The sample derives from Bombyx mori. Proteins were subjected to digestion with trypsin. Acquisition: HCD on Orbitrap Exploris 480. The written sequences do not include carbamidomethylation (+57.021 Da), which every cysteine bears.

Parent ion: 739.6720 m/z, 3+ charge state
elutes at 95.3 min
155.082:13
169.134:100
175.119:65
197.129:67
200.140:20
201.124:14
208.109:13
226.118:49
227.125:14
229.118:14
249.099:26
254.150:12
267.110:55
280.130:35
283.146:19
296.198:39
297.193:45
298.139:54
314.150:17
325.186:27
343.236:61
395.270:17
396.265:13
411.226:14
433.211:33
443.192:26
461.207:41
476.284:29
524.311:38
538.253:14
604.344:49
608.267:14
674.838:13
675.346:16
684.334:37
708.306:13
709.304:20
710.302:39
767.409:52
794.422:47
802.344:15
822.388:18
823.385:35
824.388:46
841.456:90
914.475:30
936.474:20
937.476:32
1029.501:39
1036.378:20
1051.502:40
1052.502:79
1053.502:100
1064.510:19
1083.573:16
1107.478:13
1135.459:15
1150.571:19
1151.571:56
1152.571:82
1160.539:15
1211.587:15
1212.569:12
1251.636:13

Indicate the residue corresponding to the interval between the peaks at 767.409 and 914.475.
With a residue mass of 147.068, phenylalanine (F) matches the gap of 147.066.

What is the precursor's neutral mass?
Mass (neutral) 2215.994 Da, computed as (m/z − 1.00728) × 3.

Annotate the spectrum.
y1 175.119, b2-H2O 226.118, y4 476.284, y5 604.344, y6 767.409, b6 802.344, y7 914.475, y8 1029.501, y17++ 1051.502, y9 1160.539

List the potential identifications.
DKYTFM[+15.9949]PSAMDFYQTSLR
Estimated confidence: almost certain, 99%

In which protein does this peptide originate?
Sex-specific storage-protein 2 (SP2, P20613), residues 406 to 423 (not unique: other genes encoding it, 1).

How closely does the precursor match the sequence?
The m/z should be 739.6712 in theory, so the error is +1.1 ppm.

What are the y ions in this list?
y1, y4, y5, y6, y7, y8, y9 and y17.